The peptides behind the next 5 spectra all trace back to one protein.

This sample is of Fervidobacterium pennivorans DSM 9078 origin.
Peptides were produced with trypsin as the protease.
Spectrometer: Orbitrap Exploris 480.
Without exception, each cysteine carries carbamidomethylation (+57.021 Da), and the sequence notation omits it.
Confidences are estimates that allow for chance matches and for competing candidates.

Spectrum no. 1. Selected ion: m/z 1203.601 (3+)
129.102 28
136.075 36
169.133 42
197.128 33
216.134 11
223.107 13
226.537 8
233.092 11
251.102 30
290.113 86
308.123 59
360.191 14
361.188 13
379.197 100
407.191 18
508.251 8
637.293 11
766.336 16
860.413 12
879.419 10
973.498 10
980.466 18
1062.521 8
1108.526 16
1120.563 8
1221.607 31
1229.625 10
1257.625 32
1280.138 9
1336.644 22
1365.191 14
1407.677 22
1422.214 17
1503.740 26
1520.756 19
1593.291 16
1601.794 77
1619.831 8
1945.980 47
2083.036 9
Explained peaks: 508.251 -> y4; 637.293 -> y5 +E; 766.336 -> y6 +E; 879.419 -> y7 +I; 980.466 -> y8 +T; 1108.526 -> y9 +Q; 1221.607 -> y10 +L; 1336.644 -> y11 +D; 1407.677 -> y12 +A; 1520.756 -> y13 +L; 1619.831 -> y14 +V; 1945.980 -> y17 +PTQ; 973.498 -> y17²⁺; 2083.036 -> y18 +H; 1229.625 -> y21²⁺ +DLF; 1280.138 -> y22²⁺ +T; 1365.191 -> y24²⁺ +GL; 1503.740 -> y26²⁺ +YN; 1601.794 -> y28²⁺ +PV; 251.102 -> b2 +YS; 308.123 -> b3 +G; 407.191 -> b4 +V; 1593.291 -> y28-NH3²⁺; 233.092 -> b2-H2O; 290.113 -> b3-H2O; 223.107 -> a2; 379.197 -> a4; 169.133 -> internal VP-CO; 197.128 -> internal VP; 360.191 -> internal PVY; 136.075 -> imm Y
Hits:
* YSGVPVYNGLTDLFHPTQVLADLQTIEEEFGR	very high

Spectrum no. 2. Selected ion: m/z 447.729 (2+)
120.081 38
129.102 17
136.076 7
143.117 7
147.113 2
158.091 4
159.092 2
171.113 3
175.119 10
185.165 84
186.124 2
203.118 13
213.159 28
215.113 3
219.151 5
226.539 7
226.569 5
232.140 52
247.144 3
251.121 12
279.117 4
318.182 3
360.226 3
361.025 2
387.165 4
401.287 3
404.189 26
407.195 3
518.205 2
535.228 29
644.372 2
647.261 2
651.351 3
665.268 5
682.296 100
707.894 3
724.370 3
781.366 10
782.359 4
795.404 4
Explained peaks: 175.119 -> y1 +R; 232.140 -> y2 +G; 404.189 -> y4 +GD; 535.228 -> y5 +M; 682.296 -> y6 +F; 781.366 -> y7 +V; 213.159 -> b2 +LV; 360.226 -> b3 +F; 158.091 -> y1-NH3; 215.113 -> y2-NH3; 387.165 -> y4-NH3; 518.205 -> y5-NH3; 665.268 -> y6-NH3; 185.165 -> a2; 219.151 -> internal VF-CO; 247.144 -> internal VF; 251.121 -> internal FM-CO; 279.117 -> internal FM; 120.081 -> imm F
Hits:
* LVFMGDGR	very high

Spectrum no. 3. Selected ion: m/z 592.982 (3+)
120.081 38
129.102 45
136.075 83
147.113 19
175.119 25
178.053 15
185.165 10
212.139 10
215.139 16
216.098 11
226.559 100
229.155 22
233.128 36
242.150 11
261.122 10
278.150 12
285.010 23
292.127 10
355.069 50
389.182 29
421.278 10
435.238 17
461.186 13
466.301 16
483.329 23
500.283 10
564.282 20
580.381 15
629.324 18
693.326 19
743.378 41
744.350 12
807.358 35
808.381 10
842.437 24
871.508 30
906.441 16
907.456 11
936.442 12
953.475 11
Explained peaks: 175.119 -> y1 +R; 435.238 -> y3 +LM[Oxidation]; 564.282 -> y4 +E; 693.326 -> y5 +E; 906.441 -> y7 +VN; 483.329 -> b4; 580.381 -> b5 +P; 871.508 -> b7 +YQ; 500.283 -> y4-CH4SO; 629.324 -> y5-CH4SO; 842.437 -> y7-CH4SO; 466.301 -> b4-NH3; 389.182 -> internal QPY; 136.075 -> imm Y
Hits:
* KLLQPYQVNEELM[Oxidation]R	very high

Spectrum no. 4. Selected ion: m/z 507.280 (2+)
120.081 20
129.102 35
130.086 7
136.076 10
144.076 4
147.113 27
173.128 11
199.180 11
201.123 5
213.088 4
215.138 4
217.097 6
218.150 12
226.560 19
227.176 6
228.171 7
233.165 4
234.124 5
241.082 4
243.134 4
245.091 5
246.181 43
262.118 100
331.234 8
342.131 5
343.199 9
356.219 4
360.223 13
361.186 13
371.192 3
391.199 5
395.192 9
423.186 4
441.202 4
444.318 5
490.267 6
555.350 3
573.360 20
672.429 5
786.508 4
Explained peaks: 147.113 -> y1 +K; 218.150 -> y2 +A; 331.234 -> y3 +L; 444.318 -> y4 +I; 573.360 -> y5 +E; 672.429 -> y6 +V; 241.082 -> b2 +[Gln->pyro-Glu]-QE; 342.131 -> b3 +T; 441.202 -> b4 +V; 129.102 -> y1-H2O; 130.086 -> y1-NH3; 201.123 -> y2-NH3; 555.350 -> y5-H2O; 423.186 -> b4-H2O; 213.088 -> a2; 356.219 -> internal EIL
Hits:
* [Gln->pyro-Glu]-QETVEILAK	very high

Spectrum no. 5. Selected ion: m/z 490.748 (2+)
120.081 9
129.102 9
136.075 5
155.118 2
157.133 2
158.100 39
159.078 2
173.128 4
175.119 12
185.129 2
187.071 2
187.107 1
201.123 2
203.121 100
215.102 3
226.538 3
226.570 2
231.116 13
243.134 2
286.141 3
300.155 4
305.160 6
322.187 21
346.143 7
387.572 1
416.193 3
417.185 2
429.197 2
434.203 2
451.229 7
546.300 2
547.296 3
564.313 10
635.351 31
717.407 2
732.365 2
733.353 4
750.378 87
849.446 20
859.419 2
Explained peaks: 175.119 -> y1 +R; 322.187 -> y2 +F; 451.229 -> y3 +E; 564.313 -> y4 +I; 635.351 -> y5 +A; 750.378 -> y6 +D; 849.446 -> y7 +V; 231.116 -> b2 +MV; 346.143 -> b3 +D; 305.160 -> y2-NH3; 434.203 -> y3-NH3; 546.300 -> y4-H2O; 732.365 -> y6-H2O; 733.353 -> y6-NH3; 203.121 -> a2; 157.133 -> internal AI-CO; 159.078 -> internal DA-CO; 185.129 -> internal AI; 187.071 -> internal DA; 187.107 -> internal VD-CO; 215.102 -> internal VD; 243.134 -> internal IE; 286.141 -> internal VDA; 300.155 -> internal DAI; 429.197 -> internal DAIE; 120.081 -> imm F
Hits:
* MVDAIEFR	very high

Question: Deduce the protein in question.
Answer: Ornithine carbamoyltransferase (argF, H9UC34).

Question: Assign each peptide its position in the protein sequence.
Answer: MVDAIEFR (101-108), QETVEILAK (112-120), YSGVPVYNGLTDLFHPTQVLADLQTIEEEFGR (121-152), LVFMGDGR (158-165), KLLQPYQVNEELMR (247-260).

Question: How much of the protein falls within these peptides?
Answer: The covered part amounts to 71 of 313 residues (23%).